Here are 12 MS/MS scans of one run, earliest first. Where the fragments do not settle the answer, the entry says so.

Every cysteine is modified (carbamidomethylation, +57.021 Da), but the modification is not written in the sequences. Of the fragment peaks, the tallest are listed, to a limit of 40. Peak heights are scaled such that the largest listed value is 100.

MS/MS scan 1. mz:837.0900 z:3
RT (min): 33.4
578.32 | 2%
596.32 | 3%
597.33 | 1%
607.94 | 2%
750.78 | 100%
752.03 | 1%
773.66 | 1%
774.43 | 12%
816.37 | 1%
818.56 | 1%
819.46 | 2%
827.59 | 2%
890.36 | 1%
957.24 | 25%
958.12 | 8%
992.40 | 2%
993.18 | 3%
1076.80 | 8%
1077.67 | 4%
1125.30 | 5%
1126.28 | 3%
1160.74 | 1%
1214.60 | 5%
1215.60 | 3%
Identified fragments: y(11) 2+ at 596.32 | y(15) 2+ at 819.46 | y(20) 2+ at 1076.80 | b(11)-NH3 at 1214.60 | b(11)-NH3 iso1 at 1215.60
What it could be:
1. SIRVAVFVCAKSSGSTECPGIQR [70%]

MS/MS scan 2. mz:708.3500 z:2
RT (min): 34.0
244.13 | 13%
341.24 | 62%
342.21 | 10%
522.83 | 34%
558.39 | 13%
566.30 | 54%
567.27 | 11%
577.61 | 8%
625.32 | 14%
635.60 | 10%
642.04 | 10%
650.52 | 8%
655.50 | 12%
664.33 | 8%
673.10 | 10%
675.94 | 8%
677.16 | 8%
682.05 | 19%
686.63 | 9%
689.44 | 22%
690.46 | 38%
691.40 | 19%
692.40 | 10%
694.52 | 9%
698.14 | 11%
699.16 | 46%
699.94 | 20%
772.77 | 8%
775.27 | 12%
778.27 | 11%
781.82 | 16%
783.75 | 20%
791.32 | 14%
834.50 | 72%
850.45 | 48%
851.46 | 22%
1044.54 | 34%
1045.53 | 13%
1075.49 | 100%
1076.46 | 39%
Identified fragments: none made
What it could be: none found

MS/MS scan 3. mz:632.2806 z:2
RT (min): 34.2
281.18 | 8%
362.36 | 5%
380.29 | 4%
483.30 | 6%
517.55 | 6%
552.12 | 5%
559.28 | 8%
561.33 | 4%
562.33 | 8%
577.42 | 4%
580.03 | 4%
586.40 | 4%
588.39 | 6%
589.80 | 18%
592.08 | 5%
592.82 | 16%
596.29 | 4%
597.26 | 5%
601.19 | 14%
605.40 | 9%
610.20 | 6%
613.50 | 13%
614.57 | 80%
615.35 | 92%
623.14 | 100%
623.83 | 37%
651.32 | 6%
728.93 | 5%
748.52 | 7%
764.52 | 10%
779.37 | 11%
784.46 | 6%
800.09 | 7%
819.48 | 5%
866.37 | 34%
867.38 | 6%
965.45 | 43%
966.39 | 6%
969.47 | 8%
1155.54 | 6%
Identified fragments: none made
What it could be: not identified

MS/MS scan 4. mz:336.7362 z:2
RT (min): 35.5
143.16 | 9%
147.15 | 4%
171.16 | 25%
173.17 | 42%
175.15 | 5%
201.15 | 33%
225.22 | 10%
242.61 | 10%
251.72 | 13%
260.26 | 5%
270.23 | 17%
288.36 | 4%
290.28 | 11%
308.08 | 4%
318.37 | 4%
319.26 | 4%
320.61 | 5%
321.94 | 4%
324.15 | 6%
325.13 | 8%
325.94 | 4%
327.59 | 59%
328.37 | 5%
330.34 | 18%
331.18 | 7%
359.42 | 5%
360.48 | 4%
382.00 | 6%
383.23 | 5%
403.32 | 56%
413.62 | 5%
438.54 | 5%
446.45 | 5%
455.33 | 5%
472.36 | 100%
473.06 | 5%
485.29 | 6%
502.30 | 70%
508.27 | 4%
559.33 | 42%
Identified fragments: none made
What it could be: no reliable match

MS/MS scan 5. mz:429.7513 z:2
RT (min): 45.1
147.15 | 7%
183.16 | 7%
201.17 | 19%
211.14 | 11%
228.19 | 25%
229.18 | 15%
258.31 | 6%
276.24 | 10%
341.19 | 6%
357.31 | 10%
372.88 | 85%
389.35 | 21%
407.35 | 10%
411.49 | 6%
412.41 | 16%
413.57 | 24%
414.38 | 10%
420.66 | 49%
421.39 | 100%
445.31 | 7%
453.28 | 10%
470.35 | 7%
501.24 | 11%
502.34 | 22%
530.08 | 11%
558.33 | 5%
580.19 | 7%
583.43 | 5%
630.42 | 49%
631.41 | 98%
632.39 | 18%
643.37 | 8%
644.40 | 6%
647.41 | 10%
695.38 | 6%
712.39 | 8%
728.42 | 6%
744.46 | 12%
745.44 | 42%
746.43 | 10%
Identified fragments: none made
What it could be: no confident match

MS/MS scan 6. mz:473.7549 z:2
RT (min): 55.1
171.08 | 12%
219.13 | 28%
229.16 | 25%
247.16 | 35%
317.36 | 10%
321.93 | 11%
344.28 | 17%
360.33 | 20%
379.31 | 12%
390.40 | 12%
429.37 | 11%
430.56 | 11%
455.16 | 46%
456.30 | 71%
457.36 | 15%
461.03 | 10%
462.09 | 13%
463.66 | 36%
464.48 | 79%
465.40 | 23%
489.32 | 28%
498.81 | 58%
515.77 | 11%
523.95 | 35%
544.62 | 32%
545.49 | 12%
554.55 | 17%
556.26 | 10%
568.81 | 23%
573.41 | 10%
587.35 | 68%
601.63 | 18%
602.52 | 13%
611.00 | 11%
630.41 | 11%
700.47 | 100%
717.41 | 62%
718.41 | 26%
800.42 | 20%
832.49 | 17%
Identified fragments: a(2) at 219.13 | y(2)-NH3 or b(2)-H2O at 229.16 | b(2) at 247.16 | y(3) at 317.36 | b(3) at 360.33 | b(4)-H2O or y(5)-NH3 at 456.30 | parent-H2O 2+ at 464.48 | y(6) at 587.35 | b(6) at 630.41 | y(7) at 700.47 | b(8) at 800.42
What it could be:
1. DMINGVAVK [55%]

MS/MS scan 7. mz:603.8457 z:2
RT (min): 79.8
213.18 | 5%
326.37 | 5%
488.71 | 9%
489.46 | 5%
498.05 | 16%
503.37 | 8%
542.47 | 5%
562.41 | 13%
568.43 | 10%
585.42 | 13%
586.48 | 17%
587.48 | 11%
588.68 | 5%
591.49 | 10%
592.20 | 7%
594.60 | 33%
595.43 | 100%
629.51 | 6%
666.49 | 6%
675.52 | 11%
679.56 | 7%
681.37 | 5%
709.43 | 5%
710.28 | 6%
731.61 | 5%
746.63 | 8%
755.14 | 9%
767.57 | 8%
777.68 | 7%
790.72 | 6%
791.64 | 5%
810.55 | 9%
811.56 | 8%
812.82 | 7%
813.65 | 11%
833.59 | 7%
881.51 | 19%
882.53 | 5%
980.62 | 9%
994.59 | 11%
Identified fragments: b(2) at 213.18 | b(3) at 326.37 | y(9) 2+ at 498.05 | y(5) at 503.37 | parent-H2O 2+ at 594.60 | y(6) at 666.49 | y(7) at 767.57 | y(8) at 881.51 | y(8) iso1 at 882.53 | y(9) at 994.59
What it could be:
1. VLINTYGLGTR [85%]

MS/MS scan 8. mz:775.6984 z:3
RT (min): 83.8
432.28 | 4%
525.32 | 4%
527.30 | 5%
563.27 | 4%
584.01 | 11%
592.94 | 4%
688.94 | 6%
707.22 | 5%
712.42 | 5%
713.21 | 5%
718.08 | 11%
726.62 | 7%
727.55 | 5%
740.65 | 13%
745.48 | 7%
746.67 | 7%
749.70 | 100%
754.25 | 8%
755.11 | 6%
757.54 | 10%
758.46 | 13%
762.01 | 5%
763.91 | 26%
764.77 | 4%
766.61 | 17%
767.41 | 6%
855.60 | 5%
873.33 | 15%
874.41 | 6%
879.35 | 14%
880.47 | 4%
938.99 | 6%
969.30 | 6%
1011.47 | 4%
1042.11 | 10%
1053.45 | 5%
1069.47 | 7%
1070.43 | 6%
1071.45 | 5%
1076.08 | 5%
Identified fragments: none made
What it could be: not identified

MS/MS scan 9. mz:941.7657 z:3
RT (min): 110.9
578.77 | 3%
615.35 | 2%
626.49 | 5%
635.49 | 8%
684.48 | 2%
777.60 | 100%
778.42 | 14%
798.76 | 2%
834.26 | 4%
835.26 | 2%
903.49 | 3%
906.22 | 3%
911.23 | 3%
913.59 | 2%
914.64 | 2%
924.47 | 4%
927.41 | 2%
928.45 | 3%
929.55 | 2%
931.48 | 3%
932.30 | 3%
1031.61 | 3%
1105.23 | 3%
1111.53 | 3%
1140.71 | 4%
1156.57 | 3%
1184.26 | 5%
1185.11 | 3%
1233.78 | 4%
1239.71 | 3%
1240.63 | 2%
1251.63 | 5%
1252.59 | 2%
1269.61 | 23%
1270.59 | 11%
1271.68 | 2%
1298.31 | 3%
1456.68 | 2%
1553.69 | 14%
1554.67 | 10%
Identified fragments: none made
What it could be: no peptide assigned

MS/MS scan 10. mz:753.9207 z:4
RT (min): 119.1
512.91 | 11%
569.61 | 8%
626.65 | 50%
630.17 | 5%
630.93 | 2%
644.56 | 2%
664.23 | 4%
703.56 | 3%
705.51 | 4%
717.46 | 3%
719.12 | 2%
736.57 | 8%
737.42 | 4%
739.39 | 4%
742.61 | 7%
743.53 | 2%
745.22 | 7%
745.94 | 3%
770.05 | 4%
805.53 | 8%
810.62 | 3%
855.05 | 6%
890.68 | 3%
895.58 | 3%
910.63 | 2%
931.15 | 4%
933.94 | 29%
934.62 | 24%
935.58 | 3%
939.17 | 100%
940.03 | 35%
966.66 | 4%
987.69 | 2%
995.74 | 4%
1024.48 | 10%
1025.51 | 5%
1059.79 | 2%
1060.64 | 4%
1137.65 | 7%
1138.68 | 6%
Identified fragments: none made
What it could be: not identified

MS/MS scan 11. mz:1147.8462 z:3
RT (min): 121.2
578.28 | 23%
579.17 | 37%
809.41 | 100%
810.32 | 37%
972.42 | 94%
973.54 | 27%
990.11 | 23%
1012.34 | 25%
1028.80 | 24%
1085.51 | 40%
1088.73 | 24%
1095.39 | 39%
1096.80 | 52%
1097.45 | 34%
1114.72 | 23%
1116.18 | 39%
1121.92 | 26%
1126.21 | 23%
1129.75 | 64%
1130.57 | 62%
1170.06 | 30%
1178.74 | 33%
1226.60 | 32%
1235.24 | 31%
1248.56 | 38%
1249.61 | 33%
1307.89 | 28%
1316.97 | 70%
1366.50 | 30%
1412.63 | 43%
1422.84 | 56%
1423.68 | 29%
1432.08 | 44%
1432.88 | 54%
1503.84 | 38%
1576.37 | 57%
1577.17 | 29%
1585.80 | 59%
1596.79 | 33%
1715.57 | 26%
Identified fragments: none made
What it could be: no peptide assigned

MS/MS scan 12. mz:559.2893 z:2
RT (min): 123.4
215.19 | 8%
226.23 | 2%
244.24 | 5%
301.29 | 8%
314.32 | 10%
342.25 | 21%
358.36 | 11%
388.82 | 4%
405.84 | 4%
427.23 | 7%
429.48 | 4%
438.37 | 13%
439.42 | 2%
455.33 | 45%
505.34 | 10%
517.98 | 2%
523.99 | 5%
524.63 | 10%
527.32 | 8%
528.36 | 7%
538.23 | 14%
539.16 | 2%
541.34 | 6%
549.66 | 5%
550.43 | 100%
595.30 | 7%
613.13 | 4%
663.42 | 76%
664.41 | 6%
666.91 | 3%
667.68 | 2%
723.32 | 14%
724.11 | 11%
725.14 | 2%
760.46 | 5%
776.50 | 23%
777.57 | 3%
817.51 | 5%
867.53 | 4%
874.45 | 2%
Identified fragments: none made
What it could be: none found

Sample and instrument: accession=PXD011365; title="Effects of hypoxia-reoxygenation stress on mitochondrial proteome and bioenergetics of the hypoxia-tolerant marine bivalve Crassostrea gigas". Sampled organism(s): Magallana gigas. Proteins were cut into peptides with trypsin. The fragments were produced by CID. Fragment tolerance: 0.5 m/z.